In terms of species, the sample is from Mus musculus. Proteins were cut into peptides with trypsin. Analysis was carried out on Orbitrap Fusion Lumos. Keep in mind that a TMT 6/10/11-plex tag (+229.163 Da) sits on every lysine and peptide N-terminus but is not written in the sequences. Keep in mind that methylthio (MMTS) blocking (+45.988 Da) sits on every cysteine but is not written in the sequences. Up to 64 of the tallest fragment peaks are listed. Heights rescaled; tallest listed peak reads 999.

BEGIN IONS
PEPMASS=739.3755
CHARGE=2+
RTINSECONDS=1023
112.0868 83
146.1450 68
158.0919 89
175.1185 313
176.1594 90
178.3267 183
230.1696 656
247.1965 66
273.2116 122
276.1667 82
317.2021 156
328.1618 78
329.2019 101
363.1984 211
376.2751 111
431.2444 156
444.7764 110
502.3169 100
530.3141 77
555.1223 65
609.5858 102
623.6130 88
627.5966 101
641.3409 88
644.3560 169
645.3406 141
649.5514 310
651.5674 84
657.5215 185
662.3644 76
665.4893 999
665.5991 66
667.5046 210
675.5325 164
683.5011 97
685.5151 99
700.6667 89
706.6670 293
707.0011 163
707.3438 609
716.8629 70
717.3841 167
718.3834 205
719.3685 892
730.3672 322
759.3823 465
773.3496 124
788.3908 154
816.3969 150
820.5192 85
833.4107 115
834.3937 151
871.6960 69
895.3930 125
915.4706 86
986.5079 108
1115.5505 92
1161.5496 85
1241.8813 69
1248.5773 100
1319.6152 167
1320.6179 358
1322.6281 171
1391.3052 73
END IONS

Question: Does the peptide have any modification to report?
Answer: Yes, namely deamidation on Q9.

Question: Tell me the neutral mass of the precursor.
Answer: The value is 1476.736 Da, the product of (m/z − 1.00728) and 2.

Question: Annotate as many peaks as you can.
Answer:
- 175.1185: y1 +R
- 276.1667: y2 +T
- 363.1984: y3 +S
- 719.3685: y7
- 834.3937: y8 +D
- 1161.5496: y11 +NVN
- 317.2021: b1 +S
- 431.2444: b2 +N
- 530.3141: b3 +V
- 644.3560: b4 +N
- 759.3823: b5 +D
- 816.3969: b6 +G
- 915.4706: b7 +V
- 986.5079: b8 +A
- 1115.5505: b9 +Q[Deamidated]
- 158.0919: y1-NH3
- 502.3169: a3
- 730.3672: precursor-H2O²⁺
- 328.1618: internal-NVN
- 112.0868: R-NH3 immonium
- 230.1696: tag ion

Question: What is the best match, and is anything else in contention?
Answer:
1. SNVNDGVAQ[Deamidated]STR - 0.99